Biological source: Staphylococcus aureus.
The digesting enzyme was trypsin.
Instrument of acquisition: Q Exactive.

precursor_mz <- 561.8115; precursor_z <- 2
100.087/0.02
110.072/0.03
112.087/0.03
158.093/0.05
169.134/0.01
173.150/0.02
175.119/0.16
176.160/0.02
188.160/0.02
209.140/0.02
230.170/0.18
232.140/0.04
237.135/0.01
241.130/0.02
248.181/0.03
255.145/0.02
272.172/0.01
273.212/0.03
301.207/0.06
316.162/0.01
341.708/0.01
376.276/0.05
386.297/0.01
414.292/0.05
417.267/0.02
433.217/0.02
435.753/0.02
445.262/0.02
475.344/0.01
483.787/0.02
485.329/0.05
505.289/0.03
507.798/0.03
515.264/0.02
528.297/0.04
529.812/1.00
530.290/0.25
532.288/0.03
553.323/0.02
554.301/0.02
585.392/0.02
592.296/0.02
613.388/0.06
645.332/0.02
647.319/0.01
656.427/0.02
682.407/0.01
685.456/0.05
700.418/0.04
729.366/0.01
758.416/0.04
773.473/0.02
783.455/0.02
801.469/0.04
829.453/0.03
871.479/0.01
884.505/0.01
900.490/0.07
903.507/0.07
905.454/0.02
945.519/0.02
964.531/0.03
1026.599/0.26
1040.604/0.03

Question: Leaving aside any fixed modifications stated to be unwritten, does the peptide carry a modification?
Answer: Yes, as follows: a TMT 6/10/11-plex tag on the N-terminus and oxidation on M7.

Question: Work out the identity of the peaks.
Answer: y1+ +R 175.119 | b1+ +[TMT6plex]-A 301.207 | b2+ +L 414.292 | b3+ +A 485.329 | b4+ +Q 613.388 | b5+ +S 700.418 | b6+ +T 801.469 | y1-NH3+ 158.093 | y6-CH4SO+ 645.332 | y7-CH4SO+ 758.416 | b5-H2O+ 682.407 | b6-H2O+ 783.455 | b7-CH4SO+ 884.505 | a1+ 273.212 | a2+ 386.297 | a4+ 585.392 | a6+ 773.473 | precursor-CH4SO++ 529.812 | Imm-R-NH3 112.087 | cleaved tag 230.170

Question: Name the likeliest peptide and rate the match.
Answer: [TMT6plex]-ALAQSTM[Oxidation]R - very strong, 99%

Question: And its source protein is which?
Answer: FMN-dependent NADPH-azoreductase (ssuE, A0A380DKH0), residues 215 to 222; number of other genes with the same peptide: 5.

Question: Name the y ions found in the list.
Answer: y1.

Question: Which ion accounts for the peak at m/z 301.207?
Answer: The ion b1+ gives the peak at m/z 301.207; it corresponds to the first residue (A), charge 1+.